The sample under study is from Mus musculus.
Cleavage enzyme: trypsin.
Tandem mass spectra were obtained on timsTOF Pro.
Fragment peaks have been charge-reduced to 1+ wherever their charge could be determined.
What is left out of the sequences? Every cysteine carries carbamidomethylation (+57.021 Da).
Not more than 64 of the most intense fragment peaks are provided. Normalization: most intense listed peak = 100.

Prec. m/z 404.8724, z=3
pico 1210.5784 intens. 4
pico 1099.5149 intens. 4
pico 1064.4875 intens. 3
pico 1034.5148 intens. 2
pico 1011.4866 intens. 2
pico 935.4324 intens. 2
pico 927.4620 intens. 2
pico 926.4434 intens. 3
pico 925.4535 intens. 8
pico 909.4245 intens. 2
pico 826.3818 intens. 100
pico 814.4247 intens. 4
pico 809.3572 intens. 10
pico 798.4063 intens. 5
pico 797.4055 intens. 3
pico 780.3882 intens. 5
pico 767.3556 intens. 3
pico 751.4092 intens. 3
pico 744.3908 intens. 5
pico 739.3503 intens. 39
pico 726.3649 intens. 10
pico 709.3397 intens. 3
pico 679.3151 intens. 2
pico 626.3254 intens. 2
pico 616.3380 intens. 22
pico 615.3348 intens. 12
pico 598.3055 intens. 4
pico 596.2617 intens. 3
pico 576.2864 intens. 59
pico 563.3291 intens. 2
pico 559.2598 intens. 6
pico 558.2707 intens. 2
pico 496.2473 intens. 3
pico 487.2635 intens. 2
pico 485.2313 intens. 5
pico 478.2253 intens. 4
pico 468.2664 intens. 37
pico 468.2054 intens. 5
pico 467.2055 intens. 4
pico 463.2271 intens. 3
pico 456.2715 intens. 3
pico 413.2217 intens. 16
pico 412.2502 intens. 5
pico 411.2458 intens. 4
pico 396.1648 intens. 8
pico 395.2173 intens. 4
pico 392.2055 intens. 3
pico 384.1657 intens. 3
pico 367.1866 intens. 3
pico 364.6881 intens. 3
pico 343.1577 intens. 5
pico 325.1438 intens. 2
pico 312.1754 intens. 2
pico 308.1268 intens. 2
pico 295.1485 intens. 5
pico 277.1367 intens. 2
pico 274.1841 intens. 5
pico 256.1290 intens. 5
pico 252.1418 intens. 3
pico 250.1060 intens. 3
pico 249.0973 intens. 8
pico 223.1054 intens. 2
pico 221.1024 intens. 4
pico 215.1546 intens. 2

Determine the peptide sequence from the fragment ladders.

Given a precursor m/z of 404.8724 and a charge of 3+, the neutral mass equals 1211.595 Da.

From a start of water plus a proton (19.018), the y ions read from the C-terminal end:
y2 312.1754: +293.1576 = a gap that fits H + R (order open)
y3 413.2217: +101.0463 = T
y4 576.2864: +163.0647 = Y
y5 739.3503: +163.0639 = Y
y6 826.3818: +87.0315 = S
y7 925.4535: +99.0717 = V
y9 1099.5149: +174.0614 = possibly S + S
From the last y ion to the intact peptide (MH+): 113.09 = L/I

The steps fix L{174.0614}VSYYT{293.1576}, where a mass stands for residues that they leave open. L = Leu or Ile.

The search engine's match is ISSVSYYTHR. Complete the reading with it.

- SS: calculated 174.064, observed 174.0614
- HR: calculated 293.160, observed 293.1576
Its calculated mass is 1211.593 Da, and the precursor gives 1211.595.

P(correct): 99%
Peak identities: y2-NH3 (295.1485); y2 (312.1754); y3-H2O (395.2173); y3 (413.2217); y7^2 (463.2271); y4-H2O (558.2707); y4-NH3 (559.2598); y4 (576.2864); y5 (739.3503); y6-NH3 (809.3572); y6 (826.3818); y7 (925.4535); y9 (1099.5149)